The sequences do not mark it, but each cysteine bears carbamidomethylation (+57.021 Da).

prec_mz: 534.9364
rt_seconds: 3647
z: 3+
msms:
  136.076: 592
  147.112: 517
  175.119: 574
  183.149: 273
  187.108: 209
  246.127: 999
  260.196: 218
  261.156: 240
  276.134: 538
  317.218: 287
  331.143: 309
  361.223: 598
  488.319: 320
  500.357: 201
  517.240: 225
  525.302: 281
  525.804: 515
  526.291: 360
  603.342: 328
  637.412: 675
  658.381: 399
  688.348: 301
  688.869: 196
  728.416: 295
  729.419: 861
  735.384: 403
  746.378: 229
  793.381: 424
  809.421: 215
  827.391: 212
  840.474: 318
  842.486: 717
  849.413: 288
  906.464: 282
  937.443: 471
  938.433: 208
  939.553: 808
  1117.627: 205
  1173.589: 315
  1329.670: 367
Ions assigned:
| m/z | ion |
|---|---|
| 147.112 | y1 +K |
| 261.156 | y2 +N |
| 1173.589 | y10 |
| 1329.670 | y12 +GV |
| 331.143 | b3 +CIG |
| 246.127 | a2 |
| 136.076 | immonium Y |
Best candidate: CIGVAEHDIAIYNK [fairly confident, 90%]
Mods: only the fixed ones
Calculated monoisotopic mass: 1601.7872 Da
Error: +0.1 ppm
Backbone bonds with an ion: 5 of 13
Observed mass: 1601.787 Da
Order not fixed by the main ion series: C1-I2, A5-Y12

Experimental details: Conditions of this sample: organism: Cuerna striata; material: spermatostyles (pooled from several males); extract: SDS-PAGE gel slice, in-gel tryptic digest; fraction: gel slice 2. The protease used was trypsin. Mass spectrometer used: Orbitrap Fusion Lumos.